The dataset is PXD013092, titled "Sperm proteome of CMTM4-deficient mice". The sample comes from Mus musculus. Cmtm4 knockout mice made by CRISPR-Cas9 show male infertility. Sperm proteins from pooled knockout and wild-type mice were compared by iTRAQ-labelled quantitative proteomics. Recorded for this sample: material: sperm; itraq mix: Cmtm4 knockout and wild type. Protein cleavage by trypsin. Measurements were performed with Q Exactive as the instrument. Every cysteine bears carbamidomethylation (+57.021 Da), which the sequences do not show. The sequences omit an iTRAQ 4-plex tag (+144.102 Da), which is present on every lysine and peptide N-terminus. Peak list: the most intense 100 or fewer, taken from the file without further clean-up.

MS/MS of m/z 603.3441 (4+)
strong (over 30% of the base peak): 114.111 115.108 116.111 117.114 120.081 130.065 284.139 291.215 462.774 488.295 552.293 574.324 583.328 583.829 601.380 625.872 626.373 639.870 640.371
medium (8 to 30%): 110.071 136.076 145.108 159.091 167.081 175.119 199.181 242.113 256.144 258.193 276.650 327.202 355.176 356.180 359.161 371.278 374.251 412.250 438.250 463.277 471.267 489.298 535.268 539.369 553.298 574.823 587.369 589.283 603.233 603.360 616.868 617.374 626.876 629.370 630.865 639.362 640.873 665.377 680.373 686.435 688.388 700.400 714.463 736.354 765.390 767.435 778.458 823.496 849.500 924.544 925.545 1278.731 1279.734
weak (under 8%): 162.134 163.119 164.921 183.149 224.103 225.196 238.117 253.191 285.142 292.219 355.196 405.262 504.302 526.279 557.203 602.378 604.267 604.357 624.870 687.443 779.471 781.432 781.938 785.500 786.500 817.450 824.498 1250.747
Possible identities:
1. LLPAFHTPSGIPWALLNM(ox)K - confident, 99%
Chemical formula: C109[13C]6H180N26[15N]2O26S; Error: -0.6 ppm; Bond coverage: 14 of 18; Observed mass: 2409.347 Da; Residues whose order the peaks leave open: P3-A4, P8-G10, P12-W13
Annotation: b11²⁺ = 639.870 | y3 = 552.293 | y3-CH4SO = 488.295 | reporter = 117.114 | y1 = 291.215 | b10²⁺ = 583.328 | reporter = 114.111 | reporter = 116.111 | reporter = 115.108 | b11²⁺+i = 640.371 | int(PW) = 284.139 | y4-CH4SO = 601.380 | b7²⁺ = 462.774 | b10²⁺+i = 583.829 | imm. F = 120.081 | b10-H2O²⁺ = 574.324 | b11-H2O²⁺ = 630.865 | cleaved tag = 145.108 | b7 = 924.544 | b2 = 371.278 | int(PW-CO) = 256.144 | b11 = 1278.731 | y4 = 665.377 | y2-CH4SO = 374.251 | int(PWA) = 355.176 | b11²⁺+2i = 640.873 | y5-CH4SO = 714.463 | b1 = 258.193 | b5 = 686.435 | b7²⁺+i = 463.277 | imm. H = 110.071 | y2 = 438.250 | b6²⁺ = 412.250 | y3-NH3 = 535.268 | b10-H2O²⁺+i = 574.823 | b7+i = 925.545 | b11+i = 1279.734 | y5 = 778.458 | b6 = 823.496 | imm. W = 159.091 | y3-CH4SO+i = 489.298 | y6 = 849.500 | y3²⁺ = 276.650 | y3+i = 553.298 | int(PSG) = 242.113 | b4 = 539.369 | int(PWA)+i = 356.180 | y4-CH4SO+i = 602.378 | b5+i = 687.443 | y6-CH4SO = 785.500 | int(PSGI) = 355.196 | b13²⁺ = 781.432 | int(PSG-H2O) = 224.103 | y6-CH4SO+i = 786.500 | b13²⁺+i = 781.938 | int(PW)+i = 285.142 | b6+i = 824.498 | y1+i = 292.219